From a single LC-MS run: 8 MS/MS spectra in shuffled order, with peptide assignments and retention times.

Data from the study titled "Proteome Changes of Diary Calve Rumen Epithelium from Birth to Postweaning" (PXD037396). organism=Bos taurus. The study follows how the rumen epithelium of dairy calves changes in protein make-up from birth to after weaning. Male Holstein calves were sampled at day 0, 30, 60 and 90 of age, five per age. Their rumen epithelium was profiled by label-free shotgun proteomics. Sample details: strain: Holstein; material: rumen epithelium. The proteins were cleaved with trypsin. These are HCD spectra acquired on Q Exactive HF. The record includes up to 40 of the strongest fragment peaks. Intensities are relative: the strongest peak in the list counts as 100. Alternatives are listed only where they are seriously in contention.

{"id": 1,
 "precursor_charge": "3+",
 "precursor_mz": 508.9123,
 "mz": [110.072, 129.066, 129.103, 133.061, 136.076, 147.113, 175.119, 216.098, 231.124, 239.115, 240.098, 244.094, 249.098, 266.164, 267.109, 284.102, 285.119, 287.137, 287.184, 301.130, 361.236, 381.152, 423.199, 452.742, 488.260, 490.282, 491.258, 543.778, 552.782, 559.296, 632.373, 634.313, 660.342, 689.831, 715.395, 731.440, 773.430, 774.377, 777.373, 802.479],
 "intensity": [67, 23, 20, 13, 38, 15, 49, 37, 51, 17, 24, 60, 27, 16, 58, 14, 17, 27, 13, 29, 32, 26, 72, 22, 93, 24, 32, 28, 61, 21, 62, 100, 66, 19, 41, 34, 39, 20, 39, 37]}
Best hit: EQYEAMAEKNRR (confidence 0.99)
Annotation:
immonium Y 136.076
y1 175.119
b2-H2O 240.098
y4 2+ 287.184
y7 2+ 452.742
y8 2+ 488.260
y9-H2O 2+ 543.778
y9 2+ 552.782
y10 2+ 634.313
y11-NH3 2+ 689.831
y6 773.430
Another precursor seems to contribute: TNAVSEIKR, charge 2, m/z 509.29; its peaks: b2 216.098, b3 287.137, y5 632.373, y6 731.440, y7 802.479
Retention time: 9.8 min

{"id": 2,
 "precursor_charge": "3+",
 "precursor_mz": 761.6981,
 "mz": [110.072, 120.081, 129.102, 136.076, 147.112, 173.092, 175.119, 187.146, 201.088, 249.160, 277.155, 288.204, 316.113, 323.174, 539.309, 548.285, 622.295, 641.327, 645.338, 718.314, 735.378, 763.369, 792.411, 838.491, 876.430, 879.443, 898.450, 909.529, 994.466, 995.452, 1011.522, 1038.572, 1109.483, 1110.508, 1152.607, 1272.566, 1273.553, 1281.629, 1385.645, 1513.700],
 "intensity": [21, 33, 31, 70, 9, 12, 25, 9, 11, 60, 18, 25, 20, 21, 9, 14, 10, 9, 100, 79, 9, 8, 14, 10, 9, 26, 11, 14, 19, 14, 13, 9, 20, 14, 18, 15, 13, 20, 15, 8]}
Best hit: YLEQVHQLYDDSFPMEIR (confidence 0.99)
Annotation:
immonium H 110.072
immonium F 120.081
immonium Y 136.076
y1 175.119
a2 249.160
b2 277.155
y2 288.204
y5 2+ 323.174
y4 548.285
y5 645.338
y6 792.411
y7 879.443
b7 898.450
y8 994.466
y16-NH3 2+ 995.452
b8 1011.522
y9 1109.483
y10 1272.566
y11 1385.645
y12 1513.700
Retention time: 51.0 min

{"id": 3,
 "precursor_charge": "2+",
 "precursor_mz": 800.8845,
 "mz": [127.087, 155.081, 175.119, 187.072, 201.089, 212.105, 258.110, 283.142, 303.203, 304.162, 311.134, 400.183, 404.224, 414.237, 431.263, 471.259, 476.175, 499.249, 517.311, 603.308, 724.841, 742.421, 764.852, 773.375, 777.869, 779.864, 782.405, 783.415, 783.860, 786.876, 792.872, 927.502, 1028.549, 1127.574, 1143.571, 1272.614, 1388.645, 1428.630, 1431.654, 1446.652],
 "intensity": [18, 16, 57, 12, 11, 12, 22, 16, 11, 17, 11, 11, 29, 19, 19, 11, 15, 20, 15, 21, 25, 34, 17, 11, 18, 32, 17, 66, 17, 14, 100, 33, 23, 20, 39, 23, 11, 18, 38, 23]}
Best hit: EGAAEDTQGPQLGTAR (confidence 0.99)
Annotation:
y1 175.119
b2 187.072
b3 258.110
QGP internal 283.142
b4-H2O 311.134
y4 404.224
y5 517.311
y7 742.421
y8-NH3 782.405
y9 927.502
y10 1028.549
y11 1143.571
y12 1272.614
Retention time: 16.0 min

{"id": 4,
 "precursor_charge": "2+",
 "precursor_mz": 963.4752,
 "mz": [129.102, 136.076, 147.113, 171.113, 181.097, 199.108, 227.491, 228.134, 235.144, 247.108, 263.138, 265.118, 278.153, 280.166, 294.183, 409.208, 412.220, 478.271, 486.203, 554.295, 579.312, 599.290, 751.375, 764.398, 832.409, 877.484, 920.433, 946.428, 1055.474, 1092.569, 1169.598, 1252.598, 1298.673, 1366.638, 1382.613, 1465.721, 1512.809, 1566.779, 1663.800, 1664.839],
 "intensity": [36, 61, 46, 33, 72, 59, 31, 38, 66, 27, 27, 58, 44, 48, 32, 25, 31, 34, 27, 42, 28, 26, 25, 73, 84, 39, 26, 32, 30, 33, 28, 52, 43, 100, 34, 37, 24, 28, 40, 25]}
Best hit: VYPTVNC[Carbamidomethyl]QSLGQTSLMK (confidence 0.99)
Annotation:
y1-H2O 129.102
immonium Y 136.076
y1 147.113
LG internal 171.113
PT-H2O internal 181.097
PT internal 199.108
a2 235.144
b2 263.138
y2 278.153
PTVN internal 412.220
y4 478.271
y5 579.312
y7 764.398
y15 2+ 832.409
y8 877.484
y10 1092.569
y11 1252.598
y12 1366.638
y13 1465.721
y14 1566.779
y15 1663.800
Retention time: 37.6 min

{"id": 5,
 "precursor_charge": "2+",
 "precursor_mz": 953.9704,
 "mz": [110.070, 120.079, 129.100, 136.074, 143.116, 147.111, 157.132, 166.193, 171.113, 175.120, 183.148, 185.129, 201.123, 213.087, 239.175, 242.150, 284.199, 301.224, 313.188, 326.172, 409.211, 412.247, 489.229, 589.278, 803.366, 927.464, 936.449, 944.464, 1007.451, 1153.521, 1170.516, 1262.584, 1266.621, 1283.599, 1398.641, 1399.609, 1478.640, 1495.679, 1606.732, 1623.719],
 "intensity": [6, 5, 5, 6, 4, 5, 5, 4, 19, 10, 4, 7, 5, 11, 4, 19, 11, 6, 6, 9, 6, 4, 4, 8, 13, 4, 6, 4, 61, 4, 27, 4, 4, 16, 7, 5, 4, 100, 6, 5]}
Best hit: VAIQPDIYPGNC[Carbamidomethyl]WAFR (confidence 0.99)
Annotation:
immonium F 120.079
immonium Y 136.074
a2 143.116
AI-CO internal 157.132
b2 171.113
y1 175.120
AI internal 185.129
PD internal 213.087
IQ internal 242.150
b3 284.199
AIQ internal 313.188
PDI internal 326.172
y13-H2O 2+ 803.366
y8 1007.451
y9 1170.516
y10 1283.599
y11 1398.641
y12-NH3 1478.640
y12 1495.679
Retention time: 51.6 min

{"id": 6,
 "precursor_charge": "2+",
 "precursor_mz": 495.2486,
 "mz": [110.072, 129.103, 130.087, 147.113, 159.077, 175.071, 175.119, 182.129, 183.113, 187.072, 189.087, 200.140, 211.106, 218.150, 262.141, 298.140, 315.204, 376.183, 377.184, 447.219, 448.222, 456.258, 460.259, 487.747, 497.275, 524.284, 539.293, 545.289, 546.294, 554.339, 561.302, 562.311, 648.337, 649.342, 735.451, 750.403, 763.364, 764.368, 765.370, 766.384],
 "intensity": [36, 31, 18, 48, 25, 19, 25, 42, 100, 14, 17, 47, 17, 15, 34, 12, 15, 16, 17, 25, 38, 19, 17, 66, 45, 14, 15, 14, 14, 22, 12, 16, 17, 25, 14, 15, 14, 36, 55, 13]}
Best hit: QVDSLANDK (confidence 0.99)
Annotation:
y1-H2O 129.103
y1-NH3 130.087
y1 147.113
a2 200.140
b2-NH3 211.106
y2 262.141
y3 376.183
y4 447.219
Retention time: 10.7 min

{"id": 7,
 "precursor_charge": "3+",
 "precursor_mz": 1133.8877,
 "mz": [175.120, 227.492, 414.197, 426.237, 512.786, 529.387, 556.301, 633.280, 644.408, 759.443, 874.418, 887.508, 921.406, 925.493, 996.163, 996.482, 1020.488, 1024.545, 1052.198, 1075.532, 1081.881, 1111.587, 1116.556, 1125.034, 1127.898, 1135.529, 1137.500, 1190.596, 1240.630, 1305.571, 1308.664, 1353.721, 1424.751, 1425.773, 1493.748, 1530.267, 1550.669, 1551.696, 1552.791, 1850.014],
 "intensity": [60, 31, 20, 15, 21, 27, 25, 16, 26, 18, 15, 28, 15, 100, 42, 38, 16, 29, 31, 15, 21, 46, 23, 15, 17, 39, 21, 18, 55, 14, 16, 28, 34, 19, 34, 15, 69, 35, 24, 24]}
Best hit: TGSPAPSADHVQEASDPSLQALESHQDDILKR (confidence 0.99)
Annotation:
y1 175.120
b5 414.197
PSLQ internal 426.237
y8 2+ 512.786
y4 529.387
y9 2+ 556.301
y5 644.408
y6 759.443
y7 887.508
b10 921.406
y16 2+ 925.493
b11 1020.488
y8 1024.545
y9 1111.587
parent-H2O 3+ 1127.898
y21 2+ 1190.596
y10 1240.630
y23 2+ 1308.664
y11 1353.721
y12 1424.751
y27 2+ 1493.748
b16 1550.669
y13 1552.791
Retention time: 36.3 min

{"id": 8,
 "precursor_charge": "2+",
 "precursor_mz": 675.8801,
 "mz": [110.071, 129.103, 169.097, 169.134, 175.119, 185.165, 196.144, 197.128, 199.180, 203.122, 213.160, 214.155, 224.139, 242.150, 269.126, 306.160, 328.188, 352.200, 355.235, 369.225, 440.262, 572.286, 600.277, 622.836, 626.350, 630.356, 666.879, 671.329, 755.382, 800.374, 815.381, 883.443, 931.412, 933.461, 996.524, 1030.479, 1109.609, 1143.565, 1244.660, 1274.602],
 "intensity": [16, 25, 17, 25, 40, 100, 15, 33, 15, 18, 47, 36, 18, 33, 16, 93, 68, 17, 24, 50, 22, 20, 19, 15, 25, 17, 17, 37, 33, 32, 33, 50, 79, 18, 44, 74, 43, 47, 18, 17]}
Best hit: QLLLQEWAPPR (confidence 0.99)
Annotation:
y1 175.119
a2 214.155
b2-H2O 224.139
b2 242.150
y3-NH3 352.200
b3 355.235
y3 369.225
y4 440.262
parent-H2O 2+ 666.879
y6 755.382
y7 883.443
y8 996.524
y9 1109.609
Another precursor seems to contribute: VLDAPGGGSMLVMEHLDMR, charge 3, m/z 676.66; its peaks: b2 213.160, y2 306.160, b3 328.188, y5 671.329, y6 800.374, y7 931.412, y8 1030.479, y9 1143.565, y10 1274.602
Retention time: 49.2 min